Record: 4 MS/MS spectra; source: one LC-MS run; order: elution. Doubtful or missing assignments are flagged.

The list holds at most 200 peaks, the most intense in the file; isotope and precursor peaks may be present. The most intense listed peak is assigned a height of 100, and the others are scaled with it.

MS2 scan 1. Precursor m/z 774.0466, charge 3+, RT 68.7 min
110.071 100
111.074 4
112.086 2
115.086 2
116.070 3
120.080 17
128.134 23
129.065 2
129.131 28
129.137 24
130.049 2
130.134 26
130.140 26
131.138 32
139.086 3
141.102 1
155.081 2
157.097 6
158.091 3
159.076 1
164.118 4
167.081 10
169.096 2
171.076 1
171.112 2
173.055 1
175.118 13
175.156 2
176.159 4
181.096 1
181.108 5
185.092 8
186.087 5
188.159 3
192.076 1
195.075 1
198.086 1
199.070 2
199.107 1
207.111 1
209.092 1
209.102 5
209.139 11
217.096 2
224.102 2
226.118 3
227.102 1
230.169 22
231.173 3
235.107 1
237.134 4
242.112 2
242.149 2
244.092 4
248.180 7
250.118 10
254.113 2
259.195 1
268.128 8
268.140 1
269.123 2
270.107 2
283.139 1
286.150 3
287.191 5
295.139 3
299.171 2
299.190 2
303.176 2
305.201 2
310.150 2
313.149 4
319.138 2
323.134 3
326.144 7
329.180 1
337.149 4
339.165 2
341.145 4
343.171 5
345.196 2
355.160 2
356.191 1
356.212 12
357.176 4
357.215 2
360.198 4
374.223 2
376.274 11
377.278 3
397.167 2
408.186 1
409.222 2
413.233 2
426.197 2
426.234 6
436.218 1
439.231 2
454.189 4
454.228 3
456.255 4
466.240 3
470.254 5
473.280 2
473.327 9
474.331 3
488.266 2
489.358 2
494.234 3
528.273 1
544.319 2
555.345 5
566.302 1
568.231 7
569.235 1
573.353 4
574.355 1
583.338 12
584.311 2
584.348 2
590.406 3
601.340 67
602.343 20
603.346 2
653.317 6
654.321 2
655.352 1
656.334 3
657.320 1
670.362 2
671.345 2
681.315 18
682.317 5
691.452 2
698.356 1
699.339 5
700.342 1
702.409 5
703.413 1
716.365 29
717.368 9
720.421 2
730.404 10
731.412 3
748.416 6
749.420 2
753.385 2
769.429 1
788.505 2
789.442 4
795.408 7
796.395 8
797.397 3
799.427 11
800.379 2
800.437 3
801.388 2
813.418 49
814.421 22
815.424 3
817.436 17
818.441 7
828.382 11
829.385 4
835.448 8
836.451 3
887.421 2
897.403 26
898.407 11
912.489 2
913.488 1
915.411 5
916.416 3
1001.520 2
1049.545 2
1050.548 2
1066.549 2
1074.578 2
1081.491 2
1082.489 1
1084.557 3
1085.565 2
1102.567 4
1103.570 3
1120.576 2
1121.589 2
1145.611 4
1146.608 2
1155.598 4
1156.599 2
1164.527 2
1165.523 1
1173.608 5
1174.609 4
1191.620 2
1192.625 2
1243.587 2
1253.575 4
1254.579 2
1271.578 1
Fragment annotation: 175.118 y_1 +R; 303.176 y_2 +Q; 360.198 y_3 +G; 473.280 y_4 +L; 544.319 y_5 +A; 601.340 y_6 +G; 716.365 y_7 +D; 813.418 y_8 +P; 912.489 y_9 +V; 1049.545 y_10 +H; 1120.576 y_11 +A; 287.191 b_1 +(+229.16)-G; 454.189 b_2 +S(+79.97); 568.231 b_4 +GG; 681.315 b_5 +L; 828.382 b_6 +F; 915.411 b_7 +S; 1271.578 b_11; 158.091 y_1-NH3; 286.150 y_2-NH3; 343.171 y_3-NH3; 456.255 y_4-NH3; 584.311 y_6-NH3; 698.356 y_7-H2O; 699.339 y_7-NH3; 795.408 y_8-H2O; 796.395 y_8-NH3; 356.212 b_2-H3PO4; 413.233 b_3-H3PO4; 470.254 b_4-H3PO4; 583.338 b_5-H3PO4; 730.404 b_6-H3PO4; 817.436 b_7-H3PO4; 897.403 b_7-H2O; 1001.520 b_9-H3PO4; 1081.491 b_9-H2O; 1102.567 b_10-H3PO4; 1173.608 b_11-H3PO4; 1253.575 b_11-H2O; 259.195 a_1; 426.197 a_2; 653.317 a_5; 887.421 a_7; 1243.587 a_11; 129.065 int. GA; 157.097 int. SP-CO; 167.081 int. SP-H2O; 171.112 int. GL; 173.055 int. DG; 181.108 int. AH-CO; 185.092 int. SP; 186.087 int. GQ; 207.111 int. FS-CO; 209.102 int. AH; 209.139 int. HV-CO; 217.096 int. FS-H2O; 235.107 int. FS; 237.134 int. HV; 242.149 int. GAL; 244.092 int. DGA; 270.107 int. PDG; 299.171 int. LGQ; 310.150 int. TAH; 341.145 int. PDGA; 357.176 int. PSTA; 454.228 int. PDGAL; 494.234 int. PSTAH; 110.071 imm H; 112.086 imm R-NH3; 120.080 imm F; 230.169 whole tag; 128.134 tag reporter; 129.131 tag reporter; 129.137 tag reporter; 130.134 tag reporter; 130.140 tag reporter; 131.138 tag reporter; 111.074 imm H 13C; 231.173 whole tag 13C; 357.215 b_2-H3PO4 13C; 569.235 b_4 13C; 602.343 y_6 13C; 603.346 y_6 13C2; 654.321 a_5 13C; 682.317 b_5 13C; 700.342 y_7-NH3 13C; 717.368 y_7 13C; 731.412 b_6-H3PO4 13C; 797.397 y_8-NH3 13C; 814.421 y_8 13C; 815.424 y_8 13C2; 818.441 b_7-H3PO4 13C; 829.385 b_6 13C; 898.407 b_7-H2O 13C; 913.488 y_9 13C; 916.416 b_7 13C; 1050.548 y_10 13C; 1082.489 b_9-H2O 13C; 1103.570 b_10-H3PO4 13C; 1121.589 y_11 13C; 1174.609 b_11-H3PO4 13C; 1254.579 b_11-H2O 13C
Top hit: (+229.16)-GS(+79.97)GGLFSPSTAHVPDGALGQR [firm]
Modified residues: a TMT 6/10/11-plex tag on the N-terminus and phosphorylation on S2
Monoisotopic mass: 2319.1212 Da

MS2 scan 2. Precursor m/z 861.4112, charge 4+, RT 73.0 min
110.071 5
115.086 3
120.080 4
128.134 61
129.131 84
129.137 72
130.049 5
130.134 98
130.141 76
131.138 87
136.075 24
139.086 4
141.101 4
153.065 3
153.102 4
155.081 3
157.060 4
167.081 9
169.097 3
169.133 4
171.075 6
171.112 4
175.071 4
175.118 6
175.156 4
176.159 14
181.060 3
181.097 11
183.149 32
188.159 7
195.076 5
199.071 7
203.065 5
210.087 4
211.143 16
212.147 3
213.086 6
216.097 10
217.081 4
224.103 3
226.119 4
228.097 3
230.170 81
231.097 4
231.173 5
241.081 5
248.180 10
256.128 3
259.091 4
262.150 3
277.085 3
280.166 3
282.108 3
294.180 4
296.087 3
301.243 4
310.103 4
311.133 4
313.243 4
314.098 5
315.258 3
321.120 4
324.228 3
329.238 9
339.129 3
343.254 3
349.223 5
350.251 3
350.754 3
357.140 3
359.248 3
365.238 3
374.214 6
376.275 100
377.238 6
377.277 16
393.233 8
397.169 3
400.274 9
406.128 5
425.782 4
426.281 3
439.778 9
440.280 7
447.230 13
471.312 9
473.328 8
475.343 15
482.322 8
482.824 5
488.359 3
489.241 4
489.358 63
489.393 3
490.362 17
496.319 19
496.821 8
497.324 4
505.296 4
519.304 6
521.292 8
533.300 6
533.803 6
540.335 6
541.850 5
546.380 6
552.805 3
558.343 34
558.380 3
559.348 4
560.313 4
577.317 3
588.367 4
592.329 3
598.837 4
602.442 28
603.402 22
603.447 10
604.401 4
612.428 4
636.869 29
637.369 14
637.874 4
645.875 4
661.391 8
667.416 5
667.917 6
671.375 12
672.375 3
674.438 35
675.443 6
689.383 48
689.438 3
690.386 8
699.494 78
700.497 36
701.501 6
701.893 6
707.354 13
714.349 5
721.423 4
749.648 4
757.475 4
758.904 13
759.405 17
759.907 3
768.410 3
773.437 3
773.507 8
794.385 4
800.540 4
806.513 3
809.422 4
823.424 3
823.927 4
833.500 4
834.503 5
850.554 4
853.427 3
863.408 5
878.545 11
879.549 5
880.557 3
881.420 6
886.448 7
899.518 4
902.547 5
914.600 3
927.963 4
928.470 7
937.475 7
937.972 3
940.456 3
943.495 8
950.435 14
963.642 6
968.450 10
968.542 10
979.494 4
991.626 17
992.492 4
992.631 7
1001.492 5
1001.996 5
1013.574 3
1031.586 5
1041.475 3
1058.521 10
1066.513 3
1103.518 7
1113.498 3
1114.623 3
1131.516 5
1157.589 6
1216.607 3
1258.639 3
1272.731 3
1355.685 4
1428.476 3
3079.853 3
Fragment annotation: 376.275 y_1 +K(+229.16); 489.358 y_2 +L; 602.442 y_3 +L; 699.494 y_4 +P; 350.251 y_4++; 800.540 y_5 +T; 393.233 b_1 +(+229.16)-Y; 521.292 b_2 +Q; 878.545 b_3 +K(+229.16); 439.778 b_3++; 991.626 b_4 +L; 496.319 b_4++; 359.248 y_1-NH3; 1272.731 b_7-H3PO4; 636.869 b_7-H3PO4++; 758.904 b_9-H3PO4++; 823.424 b_10-H3PO4++; 863.408 b_10-H2O++; 365.238 a_1; 850.554 a_3; 963.642 a_4; 324.228 int. PLL; 136.075 imm Y; 230.170 whole tag; 128.134 tag reporter; 129.131 tag reporter; 129.137 tag reporter; 130.134 tag reporter; 130.141 tag reporter; 131.138 tag reporter; 231.173 whole tag 13C; 377.277 y_1 13C; 440.280 b_3++ 13C; 490.362 y_2 13C; 496.821 b_4++ 13C; 497.324 b_4++ 13C2; 603.447 y_3 13C; 637.369 b_7-H3PO4++ 13C; 637.874 b_7-H3PO4++ 13C2; 700.497 y_4 13C; 701.501 y_4 13C2; 759.405 b_9-H3PO4++ 13C; 759.907 b_9-H3PO4++ 13C2; 823.927 b_10-H3PO4++ 13C; 879.549 b_3 13C; 880.557 b_3 13C2; 992.631 b_4 13C
Top hit: (+229.16)-YQK(+229.16)LPS(+79.97)DEDES(+79.97)GTEESDNTPLLK(+229.16) [speculative] or (+229.16)-YQK(+229.16)LPS(+79.97)DEDESGTEESDNT(+79.97)PLLK(+229.16) [speculative] or (+229.16)-YQK(+229.16)LPS(+79.97)DEDESGTEES(+79.97)DNTPLLK(+229.16) [speculative] or (+229.16)-YQK(+229.16)LPS(+79.97)DEDESGT(+79.97)EESDNTPLLK(+229.16) [speculative]
These differ only in where the modification sits.

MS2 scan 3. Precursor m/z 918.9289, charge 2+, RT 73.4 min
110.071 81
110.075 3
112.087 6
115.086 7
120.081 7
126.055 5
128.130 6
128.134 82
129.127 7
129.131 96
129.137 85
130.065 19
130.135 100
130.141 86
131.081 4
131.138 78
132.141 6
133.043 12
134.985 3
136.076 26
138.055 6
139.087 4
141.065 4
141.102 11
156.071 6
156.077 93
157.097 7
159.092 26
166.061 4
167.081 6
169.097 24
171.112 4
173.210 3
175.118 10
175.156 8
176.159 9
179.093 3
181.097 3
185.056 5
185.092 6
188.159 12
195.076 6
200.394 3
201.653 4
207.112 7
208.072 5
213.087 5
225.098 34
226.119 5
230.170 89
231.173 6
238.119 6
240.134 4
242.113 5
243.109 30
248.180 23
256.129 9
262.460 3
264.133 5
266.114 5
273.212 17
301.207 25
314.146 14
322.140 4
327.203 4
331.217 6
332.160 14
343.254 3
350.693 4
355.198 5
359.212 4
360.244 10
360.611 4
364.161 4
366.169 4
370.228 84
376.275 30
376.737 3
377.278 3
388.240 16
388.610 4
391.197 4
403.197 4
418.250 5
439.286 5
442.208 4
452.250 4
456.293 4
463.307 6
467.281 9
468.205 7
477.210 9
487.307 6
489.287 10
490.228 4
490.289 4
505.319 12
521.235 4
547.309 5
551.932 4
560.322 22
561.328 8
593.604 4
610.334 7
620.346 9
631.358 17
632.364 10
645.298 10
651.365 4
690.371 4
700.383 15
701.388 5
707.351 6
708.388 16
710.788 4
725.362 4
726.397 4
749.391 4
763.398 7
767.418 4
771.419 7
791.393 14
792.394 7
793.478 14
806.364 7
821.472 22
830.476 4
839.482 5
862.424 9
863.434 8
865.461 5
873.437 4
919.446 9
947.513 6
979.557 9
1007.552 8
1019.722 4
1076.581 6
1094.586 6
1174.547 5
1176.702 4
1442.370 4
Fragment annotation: 156.077 y_1 +H; 243.109 y_2 +S; 314.146 y_3 +A; 477.210 y_4 +Y; 645.298 y_6 +PA; 301.207 b_1 +(+229.16)-A; 468.205 b_2 +S(+79.97); 806.364 b_6; 225.098 y_2-H2O; 370.228 b_2-H3PO4; 467.281 b_3-H3PO4; 651.365 b_5-H3PO4; 708.388 b_6-H3PO4; 821.472 b_7-H3PO4; 1007.552 b_8-H3PO4; 1094.586 b_9-H3PO4; 1174.547 b_9-H2O; 273.212 a_1; 141.102 int. PA-CO; 157.097 int. PS-CO; 167.081 int. PS-H2O; 169.097 int. PA; 171.112 int. GL; 185.092 int. PS; 238.119 int. SPA-H2O; 242.113 int. PSG; 256.129 int. SPA; 322.140 int. YAS; 332.160 int. PAY; 355.198 int. PSGL; 403.197 int. PAYA; 442.208 int. WSPA; 452.250 int. PPSGL; 490.228 int. PAYAS; 110.071 imm H; 136.076 imm Y; 159.092 imm W; 230.170 whole tag; 128.130 tag reporter; 128.134 tag reporter; 129.127 tag reporter; 129.131 tag reporter; 129.137 tag reporter; 130.135 tag reporter; 130.141 tag reporter; 131.138 tag reporter; 132.141 tag reporter 13C; 231.173 whole tag 13C
Top hit: (+229.16)-AS(+79.97)PPSGLWSPAYASH [good] or (+229.16)-ASPPS(+79.97)GLWSPAYASH [speculative]
These differ only in where the modification sits.
Modified residues: a TMT 6/10/11-plex tag on the N-terminus and phosphorylation on S2
Monoisotopic mass: 1835.8447 Da

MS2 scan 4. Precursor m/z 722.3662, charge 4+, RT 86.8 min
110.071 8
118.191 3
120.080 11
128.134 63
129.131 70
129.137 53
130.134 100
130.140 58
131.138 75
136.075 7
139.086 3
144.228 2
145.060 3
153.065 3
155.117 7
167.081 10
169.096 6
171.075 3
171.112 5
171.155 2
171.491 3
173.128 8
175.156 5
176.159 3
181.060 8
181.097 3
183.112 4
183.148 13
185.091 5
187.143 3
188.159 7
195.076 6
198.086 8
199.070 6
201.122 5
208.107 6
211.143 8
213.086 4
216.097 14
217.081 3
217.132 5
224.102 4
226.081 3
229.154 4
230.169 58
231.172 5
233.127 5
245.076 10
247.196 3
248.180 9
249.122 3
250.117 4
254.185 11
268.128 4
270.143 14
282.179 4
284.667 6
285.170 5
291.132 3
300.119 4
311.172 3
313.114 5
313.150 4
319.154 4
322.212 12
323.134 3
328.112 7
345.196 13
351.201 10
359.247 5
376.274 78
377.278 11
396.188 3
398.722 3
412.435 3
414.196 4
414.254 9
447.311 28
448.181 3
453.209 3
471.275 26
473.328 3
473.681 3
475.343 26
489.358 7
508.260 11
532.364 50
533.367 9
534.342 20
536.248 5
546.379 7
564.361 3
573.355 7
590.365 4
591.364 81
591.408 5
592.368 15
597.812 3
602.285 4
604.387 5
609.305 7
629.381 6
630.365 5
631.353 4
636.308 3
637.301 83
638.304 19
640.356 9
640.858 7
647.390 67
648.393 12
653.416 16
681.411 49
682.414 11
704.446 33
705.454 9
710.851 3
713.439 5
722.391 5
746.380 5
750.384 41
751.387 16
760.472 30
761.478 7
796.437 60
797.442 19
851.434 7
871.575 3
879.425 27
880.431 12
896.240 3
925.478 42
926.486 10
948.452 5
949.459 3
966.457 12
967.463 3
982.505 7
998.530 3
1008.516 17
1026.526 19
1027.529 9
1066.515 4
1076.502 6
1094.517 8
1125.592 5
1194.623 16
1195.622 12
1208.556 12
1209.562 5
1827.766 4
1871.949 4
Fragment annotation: 376.274 y_1 +K(+229.16); 447.311 y_2 +A; 534.342 y_3 +S; 591.364 y_4 +G; 704.446 y_5 +L; 345.196 b_1 +(+229.16)-D; 508.260 b_2 +Y; 637.301 b_3 +E; 750.384 b_4 +I; 879.425 b_5 +E; 966.457 b_6 +S; 1094.517 b_7 +Q; 1208.556 b_8 +N; 359.247 y_1-NH3; 573.355 y_4-H2O; 948.452 b_6-H2O; 1076.502 b_7-H2O; 609.305 a_3; 722.391 a_4; 851.434 a_5; 1066.515 a_7; 198.086 int. GSA-H2O; 216.097 int. GSA; 282.179 int. PLA; 313.150 int. PTN; 414.196 int. PTNT; 136.075 imm Y; 230.169 whole tag; 128.134 tag reporter; 129.131 tag reporter; 129.137 tag reporter; 130.134 tag reporter; 130.140 tag reporter; 131.138 tag reporter; 231.172 whole tag 13C; 377.278 y_1 13C; 592.368 y_4 13C; 638.304 b_3 13C; 705.454 y_5 13C; 751.387 b_4 13C; 880.431 b_5 13C; 949.459 b_6-H2O 13C; 967.463 b_6 13C; 1209.562 b_8 13C
Top hit: (+229.16)-DYEIESQNPLAS(+79.97)PTNTLLGSAK(+229.16) [fair] or (+229.16)-DYEIESQNPLASPT(+79.97)NTLLGSAK(+229.16) [speculative] or (+229.16)-DYEIESQNPLASPTNT(+79.97)LLGSAK(+229.16) [speculative]
These differ only in where the modification sits.

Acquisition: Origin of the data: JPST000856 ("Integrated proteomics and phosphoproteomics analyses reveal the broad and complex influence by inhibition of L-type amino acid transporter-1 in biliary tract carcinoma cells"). The sample was sourced from Homo sapiens. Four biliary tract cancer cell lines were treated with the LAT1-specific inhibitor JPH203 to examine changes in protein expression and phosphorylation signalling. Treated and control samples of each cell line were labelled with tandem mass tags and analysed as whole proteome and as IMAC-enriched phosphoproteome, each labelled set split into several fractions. Sample details: strain: KKU-100; material: biliary tract cancer cells; extract: IMAC phosphopeptide enrichment. Cleavage enzyme: trypsin. The instrument used was Q Exactive.